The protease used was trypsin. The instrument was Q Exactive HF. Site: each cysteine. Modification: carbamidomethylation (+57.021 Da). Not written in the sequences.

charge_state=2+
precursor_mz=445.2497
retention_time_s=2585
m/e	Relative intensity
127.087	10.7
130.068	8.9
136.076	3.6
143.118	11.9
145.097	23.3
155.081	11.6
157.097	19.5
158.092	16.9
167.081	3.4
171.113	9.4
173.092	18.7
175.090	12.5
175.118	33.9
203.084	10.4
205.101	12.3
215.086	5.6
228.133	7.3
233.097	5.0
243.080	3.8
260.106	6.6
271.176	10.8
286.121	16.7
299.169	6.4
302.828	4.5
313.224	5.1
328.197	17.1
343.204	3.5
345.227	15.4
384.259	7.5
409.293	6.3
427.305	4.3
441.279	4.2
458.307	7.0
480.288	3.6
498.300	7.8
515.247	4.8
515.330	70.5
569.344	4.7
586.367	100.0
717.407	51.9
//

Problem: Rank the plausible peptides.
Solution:
- ATMAGLGLR [secure]

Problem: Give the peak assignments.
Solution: 175.118 is y1, 345.227 is y3, 458.307 is y4, 515.330 is y5, 586.367 is y6, 717.407 is y7, 173.092 is b2, 158.092 is y1-NH3, 271.176 is y2-NH3, 328.197 is y3-NH3, 441.279 is y4-NH3, 498.300 is y5-NH3, 569.344 is y6-NH3, 155.081 is b2-H2O, 286.121 is b3-H2O, 145.097 is a2, 143.118 is int. GL-CO, 171.113 is int. GL, 175.090 is int. MA-CO, 203.084 is int. MA, 205.101 is int. TM-CO, 215.086 is int. TM-H2O, 228.133 is int. GLG, 233.097 is int. TM, 260.106 is int. MAG, 299.169 is int. AGLG

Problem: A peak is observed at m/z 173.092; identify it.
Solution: m/z 173.092 is b2: the first 2 residues (AT), charge 1+.

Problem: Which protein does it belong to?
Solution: Large ribosomal subunit protein uL30 (rpmD, B4F1K2, Proteus mirabilis), residues 22 to 30.

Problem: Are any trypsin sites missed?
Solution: Zero missed sites.